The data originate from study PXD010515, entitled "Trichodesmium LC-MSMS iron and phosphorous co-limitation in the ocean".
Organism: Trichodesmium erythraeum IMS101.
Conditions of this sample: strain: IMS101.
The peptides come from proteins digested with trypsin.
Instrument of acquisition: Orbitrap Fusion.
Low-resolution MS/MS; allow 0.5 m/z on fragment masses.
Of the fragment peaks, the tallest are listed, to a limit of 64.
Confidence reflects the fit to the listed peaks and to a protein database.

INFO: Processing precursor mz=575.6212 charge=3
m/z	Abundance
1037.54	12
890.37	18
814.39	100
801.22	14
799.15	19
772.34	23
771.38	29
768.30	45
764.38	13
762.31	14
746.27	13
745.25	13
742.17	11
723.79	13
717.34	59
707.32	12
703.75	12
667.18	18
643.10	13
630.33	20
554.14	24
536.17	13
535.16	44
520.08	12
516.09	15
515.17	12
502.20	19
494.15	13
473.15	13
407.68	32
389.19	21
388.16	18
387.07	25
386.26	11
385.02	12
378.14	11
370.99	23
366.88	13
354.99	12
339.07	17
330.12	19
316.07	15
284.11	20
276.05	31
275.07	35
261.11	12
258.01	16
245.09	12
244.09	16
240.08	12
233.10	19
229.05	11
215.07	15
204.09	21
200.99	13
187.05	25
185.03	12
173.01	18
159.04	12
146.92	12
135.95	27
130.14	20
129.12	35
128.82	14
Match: DGEEEKFQNLFLAGK (confidence 99%)
Mods: none | Formula: C77H117N19O26 | Theoretical neutral mass: 1723.8417 Da | Explained intensity: 27% | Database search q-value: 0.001 | Neutral mass: 1723.842 Da | Order not fixed by the main ion series: D1-G2, E3-K6, N9-L10, F11-L12
Fragment ions:
y1-H2O 129.12
y1 146.92
b2 173.01
y2-NH3 187.05
y2 204.09
y3-NH3 258.01
y3 275.07
y5 535.16
y5 M+1 536.17
y6-H2O 630.33
b12-NH3++ or b12-H2O++ 717.34
y7 762.31
y8 890.37
y9 1037.54